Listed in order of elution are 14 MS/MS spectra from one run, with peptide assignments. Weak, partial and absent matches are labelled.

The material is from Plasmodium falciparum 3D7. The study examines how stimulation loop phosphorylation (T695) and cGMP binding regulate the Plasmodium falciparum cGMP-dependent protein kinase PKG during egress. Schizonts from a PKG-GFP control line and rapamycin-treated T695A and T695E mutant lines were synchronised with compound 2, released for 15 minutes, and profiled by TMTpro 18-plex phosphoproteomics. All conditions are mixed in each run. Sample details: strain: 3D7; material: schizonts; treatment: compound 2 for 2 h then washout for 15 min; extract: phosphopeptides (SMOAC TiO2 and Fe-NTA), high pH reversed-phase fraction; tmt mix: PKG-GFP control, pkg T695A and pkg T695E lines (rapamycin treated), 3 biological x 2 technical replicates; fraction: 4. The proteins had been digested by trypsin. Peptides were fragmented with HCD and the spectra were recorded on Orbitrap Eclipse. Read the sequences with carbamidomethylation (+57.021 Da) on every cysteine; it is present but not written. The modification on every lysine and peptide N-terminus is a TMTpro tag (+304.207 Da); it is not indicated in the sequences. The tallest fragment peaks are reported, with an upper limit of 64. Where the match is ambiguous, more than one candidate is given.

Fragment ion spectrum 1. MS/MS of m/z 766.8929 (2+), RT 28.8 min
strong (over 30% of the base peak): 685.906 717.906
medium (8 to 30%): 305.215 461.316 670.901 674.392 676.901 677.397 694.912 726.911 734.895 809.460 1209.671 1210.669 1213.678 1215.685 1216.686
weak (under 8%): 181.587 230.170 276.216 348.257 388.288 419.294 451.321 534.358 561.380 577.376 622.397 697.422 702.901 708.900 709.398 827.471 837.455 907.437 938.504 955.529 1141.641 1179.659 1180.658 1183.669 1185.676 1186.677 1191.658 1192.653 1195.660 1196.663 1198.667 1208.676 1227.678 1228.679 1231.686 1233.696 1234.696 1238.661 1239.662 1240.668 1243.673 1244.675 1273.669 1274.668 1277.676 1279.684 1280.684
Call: RGSS(+79.97)YM(+15.99)K
Probability: 55%
Other candidates: RGS(+79.97)SYM(+15.99)K 35%
Too few site-determining ions to place the modification firmly.
Protein: Serine/arginine-rich splicing factor 4 (PF3D7_1022400, Q8IJI0)
Ion assignments for the leading candidate:
- cleaved tag, 305.215
- y(1)+, 451.321
- b(1)+, 461.316
- y(2)-CH4SO+, 534.358
- a(3)+, 577.376
- b(4)-H3PO4+, 674.392
- y(3)-CH4SO+, 697.422
- parent-H3PO4++, 717.906
- parent-CH4SO++, 734.895
- b(5)-H3PO4+, 837.455

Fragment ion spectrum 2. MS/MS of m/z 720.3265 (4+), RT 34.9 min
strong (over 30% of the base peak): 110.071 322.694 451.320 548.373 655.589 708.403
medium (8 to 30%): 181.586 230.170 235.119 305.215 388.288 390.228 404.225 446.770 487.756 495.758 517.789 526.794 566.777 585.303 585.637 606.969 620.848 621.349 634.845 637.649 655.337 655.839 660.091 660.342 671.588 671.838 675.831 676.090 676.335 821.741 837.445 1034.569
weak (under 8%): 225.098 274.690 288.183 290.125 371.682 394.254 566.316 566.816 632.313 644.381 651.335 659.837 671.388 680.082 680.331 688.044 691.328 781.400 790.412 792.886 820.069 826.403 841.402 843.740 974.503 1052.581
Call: RNS(+79.97)YINPHS(+79.97)HSM(+15.99)HECPK
Probability: 60%
Other candidates: RNS(+79.97)YINPHSHS(+79.97)M(+15.99)HECPK 35%
Too few site-determining ions to place the modification firmly.
Protein: Pv-fam-g protein (PF3D7_1455300, Q8IKS5)
Ion assignments for the leading candidate:
- immonium H, 110.071
- HS internal, 225.098
- PH internal, 235.119
- y(2)++, 274.690
- b(2)++, 288.183
- cleaved tag, 305.215
- b(3)-H3PO4++, 322.694
- b(3)++, 371.682
- b(4)-H3PO4++, 404.225
- y(1)+, 451.320
- y(5)++, 487.756
- b(6)-H3PO4++, 517.789
- y(2)+, 548.373
- b(7)-H3PO4++, 566.316
- b(6)++, 566.777
- b(7)-H3PO4++ M+1, 566.816
- b(8)-H3PO4++, 634.845
- b(3)-H3PO4+, 644.381
- y(3)+, 708.403
- y(4)+, 837.445
- y(5)+, 974.503
- b(6)-H3PO4+, 1034.569

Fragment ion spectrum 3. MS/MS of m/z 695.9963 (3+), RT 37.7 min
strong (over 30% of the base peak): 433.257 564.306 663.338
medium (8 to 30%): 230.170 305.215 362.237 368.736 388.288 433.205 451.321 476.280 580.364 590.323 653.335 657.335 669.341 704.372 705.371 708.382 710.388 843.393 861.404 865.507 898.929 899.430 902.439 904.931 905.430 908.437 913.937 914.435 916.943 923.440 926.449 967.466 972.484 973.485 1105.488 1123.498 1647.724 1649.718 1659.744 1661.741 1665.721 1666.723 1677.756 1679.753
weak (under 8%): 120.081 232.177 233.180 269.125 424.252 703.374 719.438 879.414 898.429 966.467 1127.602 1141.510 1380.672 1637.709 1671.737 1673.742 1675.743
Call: GNNSS(+79.97)DFDEREK
Probability: 50%
Other candidates: GNNS(+79.97)SDFDEREK 45%
Too few site-determining ions to place the modification firmly.
Protein: Proteasome activator 28 subunit beta, putative (PF3D7_0907700, Q8I374)
Ion assignments for the leading candidate:
- immonium F, 120.081
- cleaved tag, 305.215
- b(1)+, 362.237
- y(3)++, 368.736
- y(4)-H2O++, 424.252
- y(4)++, 433.257
- y(1)+, 451.321
- b(2)+, 476.280
- y(6)++, 564.306
- y(2)+, 580.364
- b(3)+, 590.323
- parent-H3PO4+++, 663.338
- y(3)-NH3+, 719.438
- b(6)-H3PO4+, 861.404
- y(4)+, 865.507
- b(8)-H3PO4+, 1123.498
- y(6)+, 1127.602

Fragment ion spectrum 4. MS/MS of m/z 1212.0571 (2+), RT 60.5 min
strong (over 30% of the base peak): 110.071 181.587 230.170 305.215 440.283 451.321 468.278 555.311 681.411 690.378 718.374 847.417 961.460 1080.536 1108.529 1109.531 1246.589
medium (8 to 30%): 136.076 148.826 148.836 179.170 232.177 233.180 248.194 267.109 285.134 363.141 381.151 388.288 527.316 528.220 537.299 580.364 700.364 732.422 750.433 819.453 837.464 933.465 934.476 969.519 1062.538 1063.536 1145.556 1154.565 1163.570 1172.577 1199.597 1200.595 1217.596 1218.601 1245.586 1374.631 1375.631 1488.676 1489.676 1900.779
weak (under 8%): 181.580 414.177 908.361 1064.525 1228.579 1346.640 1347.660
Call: YSYENFHENSS(+79.97)TEK
Probability: 90%
Other candidates: YSYENFHENS(+79.97)STEK 10%
Too few site-determining ions to place the modification firmly.
Modified residues: phosphorylation on S11
Explained intensity: 70%
Protein: CTP synthase (PF3D7_1410200, Q8ILZ3)
Ion assignments for the leading candidate:
- immonium H, 110.071
- immonium Y, 136.076
- HE internal, 267.109
- FH internal, 285.134
- cleaved tag, 305.215
- HEN-H2O internal, 363.141
- HEN internal, 381.151
- FHE internal, 414.177
- a(1)+, 440.283
- y(1)+, 451.321
- b(1)+, 468.278
- a(2)+, 527.316
- ENFH internal, 528.220
- b(2)-H2O+, 537.299
- b(2)+, 555.311
- y(2)+, 580.364
- y(3)+, 681.411
- a(3)+, 690.378
- b(3)-H2O+, 700.364
- b(3)+, 718.374
- y(4)-H3PO4+, 750.433
- y(5)-H3PO4+, 837.464
- b(4)+, 847.417
- a(5)+, 933.465
- a(5)+ M+1, 934.476
- b(5)+, 961.460
- a(6)+, 1080.536
- b(6)+, 1108.529
- b(6)+ M+1, 1109.531
- a(7)+, 1217.596
- b(7)+, 1245.586
- b(7)+ M+1, 1246.589
- a(8)+, 1346.640
- b(8)+, 1374.631
- b(9)+, 1488.676
- b(9)+ M+1, 1489.676

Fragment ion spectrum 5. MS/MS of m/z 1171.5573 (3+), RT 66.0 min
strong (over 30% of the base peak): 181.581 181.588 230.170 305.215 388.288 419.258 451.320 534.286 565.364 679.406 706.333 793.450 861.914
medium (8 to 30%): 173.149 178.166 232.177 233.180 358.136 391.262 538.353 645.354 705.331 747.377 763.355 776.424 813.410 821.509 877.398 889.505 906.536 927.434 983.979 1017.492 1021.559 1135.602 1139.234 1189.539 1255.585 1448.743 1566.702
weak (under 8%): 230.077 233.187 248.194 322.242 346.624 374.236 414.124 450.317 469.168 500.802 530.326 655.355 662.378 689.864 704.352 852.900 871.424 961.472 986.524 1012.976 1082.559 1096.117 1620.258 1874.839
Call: NDGDGNKS(+79.97)DNDMLGQQNDLNNNK
Probability: 99%
Other candidates: nothing close
Modified residues: phosphorylation on S8
Explained intensity: 58%
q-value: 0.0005
Protein: XAP-5 DNA binding protein, putative (PF3D7_0530600, Q8I3G2)
Ion assignments:
- DN internal, 230.077
- cleaved tag, 305.215
- QND internal, 358.136
- a(1)+, 391.262
- b(1)+, 419.258
- y(1)+, 451.320
- b(2)+, 534.286
- y(2)+, 565.364
- b(7)++, 655.355
- y(3)-NH3+, 662.378
- y(3)+, 679.406
- b(8)-H3PO4++, 689.864
- b(4)+, 706.333
- b(9)-H3PO4++, 747.377
- b(5)+, 763.355
- y(4)-NH3+, 776.424
- y(4)+, 793.450
- b(11)-H3PO4++, 861.914
- b(6)+, 877.398
- y(5)-NH3+, 889.505
- y(5)+, 906.536
- b(12)-H3PO4++, 927.434
- y(14)++, 961.472
- b(13)-H3PO4++, 983.979
- y(6)+, 1021.559
- y(7)+, 1135.602
- b(16)++, 1189.539
- y(10)+, 1448.743

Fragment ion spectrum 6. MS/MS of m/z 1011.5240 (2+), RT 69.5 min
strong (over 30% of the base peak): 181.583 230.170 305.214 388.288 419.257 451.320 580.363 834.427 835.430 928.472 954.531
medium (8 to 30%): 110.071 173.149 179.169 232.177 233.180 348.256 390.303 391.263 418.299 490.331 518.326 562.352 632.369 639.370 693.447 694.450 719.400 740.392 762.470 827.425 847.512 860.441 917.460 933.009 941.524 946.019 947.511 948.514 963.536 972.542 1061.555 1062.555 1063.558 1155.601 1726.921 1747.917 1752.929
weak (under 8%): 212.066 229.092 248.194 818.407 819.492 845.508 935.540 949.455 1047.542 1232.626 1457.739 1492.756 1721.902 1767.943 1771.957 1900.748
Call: NVNSDINTS(+79.97)IEK
Probability: 98%
Other candidates: nothing close
Modified residues: phosphorylation on S9
Explained intensity: 40%
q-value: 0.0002
Protein: CSC1-like protein, putative (PF3D7_1250200, Q8I4T2)
Ion assignments:
- cleaved tag, 305.214
- a(1)+, 391.263
- b(1)+, 419.257
- y(1)+, 451.320
- a(2)+, 490.331
- b(2)+, 518.326
- y(2)-H2O+, 562.352
- y(2)+, 580.363
- b(3)+, 632.369
- y(3)+, 693.447
- b(4)+, 719.400
- y(4)-H3PO4+, 762.470
- b(5)+, 834.427
- b(5)+ M+1, 835.430
- y(4)+, 860.441
- b(6)+, 947.511
- b(7)+, 1061.555

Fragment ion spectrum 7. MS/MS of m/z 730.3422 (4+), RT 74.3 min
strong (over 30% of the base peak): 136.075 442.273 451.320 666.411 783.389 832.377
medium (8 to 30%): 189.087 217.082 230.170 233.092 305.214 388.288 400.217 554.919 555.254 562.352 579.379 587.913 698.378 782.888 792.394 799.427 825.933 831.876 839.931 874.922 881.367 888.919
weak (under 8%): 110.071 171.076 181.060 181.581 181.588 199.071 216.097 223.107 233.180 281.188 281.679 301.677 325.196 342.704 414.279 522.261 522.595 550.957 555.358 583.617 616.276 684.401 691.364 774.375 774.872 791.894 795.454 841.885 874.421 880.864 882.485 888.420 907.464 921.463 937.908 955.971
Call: HLEDLERS(+79.97)NS(+79.97)DIYSESQK
Probability: 99%
Other candidates: nothing close
Modified residues: phosphorylation on S8 and phosphorylation on S10
Explained intensity: 62%
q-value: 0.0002
Protein: Glideosome-associated protein 45 (GAP45, Q8I5I8)
Ion assignments:
- immonium H, 110.071
- immonium Y, 136.075
- SE-CO internal, 189.087
- SE-H2O internal, 199.071
- SQ internal, 216.097
- SE internal, 217.082
- y(2)-NH3++, 281.679
- cleaved tag, 305.214
- y(3)-NH3++, 325.196
- b(3)++, 342.704
- b(4)++, 400.217
- a(1)+, 414.279
- b(1)+, 442.273
- y(1)+, 451.320
- b(2)+, 555.358
- y(2)-NH3+, 562.352
- y(2)+, 579.379
- y(3)+, 666.411
- b(3)+, 684.401
- y(4)+, 795.454
- b(4)+, 799.427
- b(11)-H3PO4++, 831.876
- b(11)-H3PO4++ M+1, 832.377
- b(11)++, 880.864
- b(11)++ M+1, 881.367
- y(5)+, 882.485
- b(12)-H3PO4++, 888.420
- b(12)-H3PO4++ M+1, 888.919

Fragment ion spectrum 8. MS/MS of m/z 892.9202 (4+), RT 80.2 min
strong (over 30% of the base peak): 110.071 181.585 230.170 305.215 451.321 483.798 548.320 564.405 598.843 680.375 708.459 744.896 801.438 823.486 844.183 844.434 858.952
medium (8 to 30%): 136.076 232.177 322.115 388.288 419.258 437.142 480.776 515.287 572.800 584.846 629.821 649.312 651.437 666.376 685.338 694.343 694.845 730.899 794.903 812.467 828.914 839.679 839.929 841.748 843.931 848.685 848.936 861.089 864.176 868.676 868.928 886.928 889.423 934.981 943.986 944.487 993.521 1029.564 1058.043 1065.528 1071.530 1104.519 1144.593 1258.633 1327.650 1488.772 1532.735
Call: NKDETYEIDS(+79.97)TVENDS(+79.97)HDGSLK
Probability: 55%
Other candidates: NKDETYEIDST(+79.97)VENDS(+79.97)HDGSLK 45%
Too few site-determining ions to place the modification firmly.
Protein: Pre-mRNA-processing-splicing factor 8, putative (PF3D7_0405400, Q8I1X5)
Ion assignments for the leading candidate:
- immonium H, 110.071
- immonium Y, 136.076
- cleaved tag, 305.215
- b(1)+, 419.258
- y(1)+, 451.321
- y(6)++, 480.776
- b(3)++, 483.798
- y(7)-H3PO4++, 515.287
- b(4)++, 548.320
- y(2)+, 564.405
- y(8)-H3PO4++, 572.800
- b(5)++, 598.843
- y(9)-H3PO4++, 629.821
- y(3)+, 651.437
- b(6)++, 680.375
- y(10)-H3PO4++, 694.343
- y(10)-H3PO4++ M+1, 694.845
- y(4)+, 708.459
- b(7)++, 744.896
- b(8)++, 801.438
- y(5)+, 823.486
- b(9)++, 858.952
- b(11)-H3PO4++, 943.986
- b(11)-H3PO4++ M+1, 944.487
- b(12)-H3PO4++, 993.521
- y(7)-H3PO4+, 1029.564
- b(13)-H3PO4++, 1058.043
- y(8)-H3PO4+, 1144.593
- y(9)-H3PO4+, 1258.633

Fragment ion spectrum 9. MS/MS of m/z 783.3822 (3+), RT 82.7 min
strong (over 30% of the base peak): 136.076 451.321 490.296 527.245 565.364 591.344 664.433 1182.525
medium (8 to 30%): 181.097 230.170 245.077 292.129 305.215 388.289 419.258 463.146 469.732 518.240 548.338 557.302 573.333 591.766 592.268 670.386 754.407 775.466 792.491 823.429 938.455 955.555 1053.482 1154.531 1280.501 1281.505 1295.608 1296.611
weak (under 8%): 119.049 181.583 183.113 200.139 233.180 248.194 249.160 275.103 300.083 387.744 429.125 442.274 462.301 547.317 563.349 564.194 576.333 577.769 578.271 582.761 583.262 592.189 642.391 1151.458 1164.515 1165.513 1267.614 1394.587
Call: NATYS(+79.97)DDEIYQVNK
Probability: 99%
Other candidates: nothing close
Modified residues: phosphorylation on S5
Explained intensity: 67%
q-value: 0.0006
Protein: BOS complex subunit TMEM147 (PF3D7_1007000, Q8IJX1)
Ion assignments:
- immonium Y, 136.076
- DE internal, 245.077
- YQ internal, 292.129
- cleaved tag, 305.215
- b(1)+, 419.258
- y(1)+, 451.321
- a(2)+, 462.301
- b(2)+, 490.296
- y(2)-NH3+, 548.338
- a(3)+, 563.349
- y(2)+, 565.364
- b(3)-H2O+, 573.333
- b(3)+, 591.344
- y(3)+, 664.433
- b(4)+, 754.407
- y(4)-NH3+, 775.466
- y(4)+, 792.491
- b(5)-H3PO4+, 823.429
- b(6)-H3PO4+, 938.455
- y(5)+, 955.555
- b(7)-H3PO4+, 1053.482
- b(7)+, 1151.458
- b(8)-H3PO4+, 1182.525
- b(8)+, 1280.501
- b(8)+ M+1, 1281.505
- b(9)-H3PO4+, 1295.608
- b(9)-H3PO4+ M+1, 1296.611

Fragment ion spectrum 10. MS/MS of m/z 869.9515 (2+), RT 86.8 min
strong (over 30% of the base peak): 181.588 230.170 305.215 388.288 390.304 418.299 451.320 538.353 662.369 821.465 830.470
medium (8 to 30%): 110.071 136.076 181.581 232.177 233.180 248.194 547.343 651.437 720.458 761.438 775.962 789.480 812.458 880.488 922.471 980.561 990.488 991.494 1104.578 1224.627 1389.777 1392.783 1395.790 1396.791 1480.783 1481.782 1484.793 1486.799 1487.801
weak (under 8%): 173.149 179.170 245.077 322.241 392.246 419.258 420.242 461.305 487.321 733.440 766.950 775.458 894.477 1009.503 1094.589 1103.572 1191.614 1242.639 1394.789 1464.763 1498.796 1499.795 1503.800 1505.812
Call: IEDVCS(+79.97)LSK
Probability: 99%
Other candidates: nothing close
Modified residues: phosphorylation on S6
Explained intensity: 36%
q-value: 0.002
Protein: Uncharacterized protein (PF3D7_0606000, C6KSQ8)
Ion assignments:
- cleaved tag, 305.215
- a(1)+, 390.304
- b(1)+, 418.299
- y(1)+, 451.320
- y(2)+, 538.353
- b(2)+, 547.343
- y(3)+, 651.437
- b(3)+, 662.369
- y(4)-H3PO4+, 720.458
- a(4)+, 733.440
- b(4)+, 761.438
- y(5)-H3PO4+, 880.488
- b(6)-H3PO4+, 990.488
- b(6)-H3PO4+ M+1, 991.494
- y(7)-H3PO4+, 1094.589
- b(7)-H3PO4+, 1103.572

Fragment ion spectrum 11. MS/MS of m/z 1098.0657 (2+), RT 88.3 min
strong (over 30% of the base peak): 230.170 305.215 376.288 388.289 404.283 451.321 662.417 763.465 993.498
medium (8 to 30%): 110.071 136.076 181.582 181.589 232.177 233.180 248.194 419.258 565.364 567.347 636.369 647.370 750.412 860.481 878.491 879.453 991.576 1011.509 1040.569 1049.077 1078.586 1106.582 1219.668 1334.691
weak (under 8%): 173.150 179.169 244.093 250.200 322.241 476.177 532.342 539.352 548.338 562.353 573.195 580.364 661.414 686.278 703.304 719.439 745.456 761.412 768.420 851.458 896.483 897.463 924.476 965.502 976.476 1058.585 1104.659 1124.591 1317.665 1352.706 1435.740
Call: VYS(+79.97)NENIIDTPNK
Probability: 99%
Other candidates: nothing close
Modified residues: phosphorylation on S3
Explained intensity: 66%
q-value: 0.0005
Protein: Uncharacterized protein (PF3D7_1121100, Q8IIF6)
Ion assignments:
- immonium Y, 136.076
- NE internal, 244.093
- cleaved tag, 305.215
- a(1)+, 376.288
- b(1)+, 404.283
- y(1)+, 451.321
- a(2)+, 539.352
- y(2)-NH3+, 548.338
- y(2)+, 565.364
- b(2)+, 567.347
- b(3)-H3PO4+, 636.369
- y(3)+, 662.417
- y(4)-H2O+, 745.456
- b(4)-H3PO4+, 750.412
- y(4)+, 763.465
- y(5)-H2O+, 860.481
- y(5)+, 878.491
- b(5)-H3PO4+, 879.453
- y(6)+, 991.576
- b(6)-H3PO4+, 993.498
- parent-H3PO4++, 1049.077
- y(7)+, 1104.659
- b(7)-H3PO4+, 1106.582
- b(8)-H3PO4+, 1219.668
- b(9)-H3PO4+, 1334.691
- b(10)-H3PO4+, 1435.740

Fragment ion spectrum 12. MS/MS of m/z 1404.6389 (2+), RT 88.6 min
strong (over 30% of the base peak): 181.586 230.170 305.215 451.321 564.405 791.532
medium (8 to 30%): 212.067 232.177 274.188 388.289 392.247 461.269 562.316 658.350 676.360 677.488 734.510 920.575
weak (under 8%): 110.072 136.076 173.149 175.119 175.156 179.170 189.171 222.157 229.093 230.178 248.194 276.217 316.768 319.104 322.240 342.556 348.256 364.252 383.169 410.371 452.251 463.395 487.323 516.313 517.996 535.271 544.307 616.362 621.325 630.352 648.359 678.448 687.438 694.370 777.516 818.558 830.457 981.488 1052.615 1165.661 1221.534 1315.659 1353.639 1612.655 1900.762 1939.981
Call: SSTNM(+15.99)S(+79.97)YDDNQNMEGGLLK
Probability: 60%
Other candidates: SSTNM(+15.99)SY(+79.97)DDNQNMEGGLLK 20%; SS(+79.97)TNM(+15.99)SYDDNQNMEGGLLK 10%
Too few site-determining ions to place the modification firmly.
Protein: Myosin E, putative (PF3D7_0613900, C6KSY1)
Ion assignments for the leading candidate:
- immonium Y, 136.076
- cleaved tag, 305.215
- a(1)+, 364.252
- b(1)+, 392.247
- y(1)+, 451.321
- b(2)-H2O+, 461.269
- b(3)-H2O+, 562.316
- y(2)+, 564.405
- b(4)-H2O+, 676.360
- y(3)+, 677.488
- b(4)+, 694.370
- y(4)+, 734.510
- y(5)+, 791.532
- y(6)+, 920.575
- y(8)+, 1165.661

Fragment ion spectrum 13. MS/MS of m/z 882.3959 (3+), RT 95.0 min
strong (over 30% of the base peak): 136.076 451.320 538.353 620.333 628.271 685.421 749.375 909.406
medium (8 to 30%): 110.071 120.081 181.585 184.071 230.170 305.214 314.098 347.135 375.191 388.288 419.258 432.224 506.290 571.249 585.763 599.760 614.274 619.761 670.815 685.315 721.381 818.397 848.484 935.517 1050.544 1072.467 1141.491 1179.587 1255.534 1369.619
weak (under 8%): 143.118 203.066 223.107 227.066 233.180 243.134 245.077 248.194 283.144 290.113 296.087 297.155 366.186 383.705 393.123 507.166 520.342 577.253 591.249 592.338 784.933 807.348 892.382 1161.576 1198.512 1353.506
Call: NSNECYS(+79.97)GGIEDSYFSK
Probability: 99%
Other candidates: nothing close
Modified residues: phosphorylation on S7
Explained intensity: 66%
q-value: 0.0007
Protein: Ubiquitin-like protein, putative (PF3D7_0922100, Q8I2T2)
Ion assignments:
- immonium F, 120.081
- immonium Y, 136.076
- DS internal, 203.066
- ED-H2O internal, 227.066
- IE internal, 243.134
- ED internal, 245.077
- cleaved tag, 305.214
- b(1)+, 419.258
- y(1)+, 451.320
- b(2)+, 506.290
- y(2)-H2O+, 520.342
- y(2)+, 538.353
- a(3)+, 592.338
- b(3)+, 620.333
- y(3)+, 685.421
- a(4)+, 721.381
- b(4)+, 749.375
- y(4)+, 848.484
- b(5)-NH3+, 892.382
- b(5)+, 909.406
- y(5)+, 935.517
- y(6)+, 1050.544
- b(6)+, 1072.467
- b(7)-H3PO4+, 1141.491
- y(7)-H2O+, 1161.576
- y(7)+, 1179.587
- b(8)-H3PO4+, 1198.512
- b(9)-H3PO4+, 1255.534
- b(9)+, 1353.506

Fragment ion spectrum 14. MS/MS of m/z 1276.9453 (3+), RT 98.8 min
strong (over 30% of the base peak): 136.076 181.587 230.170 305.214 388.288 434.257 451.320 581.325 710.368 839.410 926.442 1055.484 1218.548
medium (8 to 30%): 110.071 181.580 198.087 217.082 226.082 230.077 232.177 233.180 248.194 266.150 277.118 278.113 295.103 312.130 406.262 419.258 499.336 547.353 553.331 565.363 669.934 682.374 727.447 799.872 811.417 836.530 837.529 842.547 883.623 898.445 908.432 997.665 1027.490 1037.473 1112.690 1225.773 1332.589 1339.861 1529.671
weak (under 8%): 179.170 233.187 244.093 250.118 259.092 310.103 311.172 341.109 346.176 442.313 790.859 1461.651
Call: EFEESEYNQS(+79.97)IYNENDDIIDNKK
Probability: 85%
Other candidates: EFEESEYNQSIY(+79.97)NENDDIIDNKK 10%
Too few site-determining ions to place the modification firmly.
Modified residues: phosphorylation on S10
Explained intensity: 71%
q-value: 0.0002
Protein: Uncharacterized protein (PF3D7_1122400, Q8IIE2)
Ion assignments for the leading candidate:
- immonium Y, 136.076
- ES internal, 217.082
- NE-H2O internal, 226.082
- ND internal, 230.077
- NE internal, 244.093
- YN-CO internal, 250.118
- EE internal, 259.092
- FE internal, 277.118
- YN internal, 278.113
- cleaved tag, 305.214
- a(1)+, 406.262
- b(1)+, 434.257
- y(2)++, 442.313
- y(1)+, 451.320
- y(3)++, 499.336
- NK internal, 547.353
- a(2)+, 553.331
- b(2)+, 581.325
- y(6)++, 669.934
- a(3)+, 682.374
- b(3)+, 710.368
- y(7)++, 727.447
- a(4)+, 811.417
- b(4)+, 839.410
- y(2)+, 883.623
- a(5)+, 898.445
- b(5)-H2O+, 908.432
- b(5)+, 926.442
- y(3)+, 997.665
- a(6)+, 1027.490
- b(6)-H2O+, 1037.473
- b(6)+, 1055.484
- y(4)+, 1112.690
- b(7)+, 1218.548
- y(5)+, 1225.773
- b(8)+, 1332.589
- b(10)-H3PO4+, 1529.671